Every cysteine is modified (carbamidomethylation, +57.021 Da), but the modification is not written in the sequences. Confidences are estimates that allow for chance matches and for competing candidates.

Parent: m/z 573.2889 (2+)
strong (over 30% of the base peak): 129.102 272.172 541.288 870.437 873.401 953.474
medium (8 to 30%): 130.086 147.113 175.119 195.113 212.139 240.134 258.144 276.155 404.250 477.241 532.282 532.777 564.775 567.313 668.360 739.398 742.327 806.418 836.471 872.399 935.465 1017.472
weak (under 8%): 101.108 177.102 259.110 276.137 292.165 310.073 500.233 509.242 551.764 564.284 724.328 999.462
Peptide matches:
1) KM[Oxidation]MATYKEK (prob. 0.99)
PTMs: oxidation on M2
Chemical formula: C49H84N12O15S2
Calculated monoisotopic mass: 1144.5621 Da
Share of listed intensity explained: 66%
Cleavages seen: 8 of 8
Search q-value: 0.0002
Source protein: Succinate dehydrogenase [ubiquinone] iron-sulfur subunit, mitochondrial (SDHB, P21912)
Precursor neutral mass: 1144.563 Da
Order taken from the database: none
Peaks accounted for: y1 147.113, y2 276.155, y3 404.250, y4 567.313, y5 668.360, y6 739.398, y8 1017.472, y8 2+ 509.242, b2 276.137, b6 742.327, b8 999.462, b8 2+ 500.233, y1-H2O 129.102, y1-NH3 130.086, y2-H2O 258.144, y8-CH4SO 953.474, y8-CH4SO 2+ 477.241, b2-CH4SO 212.139, b2-NH3 259.110, b7-CH4SO 806.418, b8-CH4SO 935.465, a1 101.108, precursor-CH4SO 2+ 541.288, precursor-H2O 2+ 564.284, precursor-NH3 2+ 564.775, int. YK 292.165

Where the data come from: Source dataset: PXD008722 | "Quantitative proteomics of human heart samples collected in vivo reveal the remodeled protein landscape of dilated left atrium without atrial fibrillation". The sample was obtained from Homo sapiens. Sample conditions: material: right atrium biopsy; clinical group: mitral valve regurgitation; fraction: 1. Proteins were proteolysed with trypsin. Tandem mass spectra were obtained on Q Exactive by means of HCD fragmentation.